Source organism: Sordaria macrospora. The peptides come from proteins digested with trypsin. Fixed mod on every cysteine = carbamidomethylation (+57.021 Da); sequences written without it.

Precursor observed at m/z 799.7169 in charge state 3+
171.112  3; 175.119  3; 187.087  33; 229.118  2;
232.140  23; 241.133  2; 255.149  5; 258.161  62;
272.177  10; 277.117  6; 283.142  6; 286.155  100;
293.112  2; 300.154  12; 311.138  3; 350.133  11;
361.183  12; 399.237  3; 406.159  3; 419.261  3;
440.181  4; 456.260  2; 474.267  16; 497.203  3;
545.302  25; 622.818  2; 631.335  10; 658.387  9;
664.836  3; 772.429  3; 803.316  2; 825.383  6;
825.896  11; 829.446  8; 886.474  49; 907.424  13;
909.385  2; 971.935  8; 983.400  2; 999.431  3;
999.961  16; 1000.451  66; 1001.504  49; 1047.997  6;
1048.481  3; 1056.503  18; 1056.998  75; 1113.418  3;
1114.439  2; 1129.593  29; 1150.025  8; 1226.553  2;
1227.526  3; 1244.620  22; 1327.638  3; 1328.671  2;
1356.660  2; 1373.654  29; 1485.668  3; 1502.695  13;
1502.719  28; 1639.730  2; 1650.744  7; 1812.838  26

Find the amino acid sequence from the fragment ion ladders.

With a charge of 3+, the precursor at m/z 799.7169 amounts to 2396.129 Da as a neutral molecule.

y ladder from the C-terminus, baseline water + proton = 19.018:
y1 175.119: +156.101 = R
y2 232.140: +57.021 = G
y3 361.183: +129.043 = E
y4 474.267: +113.084 = L/I
y5 545.302: +71.035 = A
y6 658.387: +113.085 = L/I
y7 772.429: +114.042 = N
y8 829.446: +57.017 = G
y9 886.474: +57.028 = G
y10 1001.504: +115.030 = D
y11 1129.593: +128.089 = K
y12 1244.620: +115.027 = D
y13 1373.654: +129.034 = E
y ion 1812.838: +439.184 = an unresolved gap
Last y ion to MH+: 584.30 = an unresolved gap

For the b series, read from the N-terminus and start from a proton (1.007):
b2 286.155: +285.148 = a gap (could be E + R, or V + W, in either order)
b3 399.237: +113.082 = L/I
b4 456.260: +57.023 = G

The complement of y 1812.838 lies 129.05 from b 456.260: E

So far the sequence reads (285.148 Da)LGE(439.184 Da)EDKDGGNLALEGR, with masses in place of the unread parts. Leu and Ile weigh the same, so both are written L.

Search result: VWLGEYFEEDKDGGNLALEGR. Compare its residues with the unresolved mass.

285.148: VW, 285.148 by calculation
439.184: YFE, 439.174 by calculation
Peptide mass: 2396.128 Da (calculated).

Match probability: 0.99
Assignments: b2+ (286.155); a2+ (258.161); y9+ (886.474); y10+ (1001.504); y11+ (1129.593); y13+ (1373.654); y14+ (1502.719); y16+ (1812.838); y5+ (545.302); y2+ (232.140); y12+ (1244.620); y19++ (1056.503); y4+ (474.267); y18++ (999.961); y3+ (361.183); int. LGE (300.154); int. GEY (350.133); y6+ (658.387); y8+ (829.446); y15++ (825.383); int. YF-CO (283.142); int. FE (277.117); y19-NH3++ (1047.997); int. EYF (440.181); int. LG (171.112); y7+ (772.429); int. YF (311.138); int. GEYF (497.203); y1+ (175.119); int. FEE (406.159); y14-NH3+ (1485.668); b3+ (399.237); y12++ (622.818); b4+ (456.260); int. EY (293.112)